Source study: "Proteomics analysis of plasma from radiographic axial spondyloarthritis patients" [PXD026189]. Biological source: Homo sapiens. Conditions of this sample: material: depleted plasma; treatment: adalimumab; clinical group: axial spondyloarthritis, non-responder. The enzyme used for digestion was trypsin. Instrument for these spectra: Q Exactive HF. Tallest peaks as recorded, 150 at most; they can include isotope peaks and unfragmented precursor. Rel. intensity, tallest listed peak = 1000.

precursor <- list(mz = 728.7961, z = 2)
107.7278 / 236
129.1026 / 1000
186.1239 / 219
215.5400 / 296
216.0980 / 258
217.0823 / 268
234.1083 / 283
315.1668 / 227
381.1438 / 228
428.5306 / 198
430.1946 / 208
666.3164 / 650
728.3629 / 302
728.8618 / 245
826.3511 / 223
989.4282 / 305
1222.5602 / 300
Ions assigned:
mz,ion
186.1239,b2
216.0980,y2-H2O
217.0823,y2-NH3
234.1083,y2
315.1668,b3
381.1438,y3
430.1946,b4
666.3164,b6
826.3511,b7
Potential peptides:
1. GKEDVHC[Carbamidomethyl]YSM[Oxidation]QS, almost certain, 99%
Modifications: carbamidomethylation on C7 and oxidation on M10; Molecular formula: C58H89N17O23S2; Backbone bonds with an ion: 7 of 11; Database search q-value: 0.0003; Source protein: Insulin-like growth factor-binding protein 3 (IGFBP3, P17936); Position in protein: 279-290; Protein's organism: Homo sapiens; Order not fixed by the main ion series: G1-K2, V5-H6, Y8-S9, Q11-S12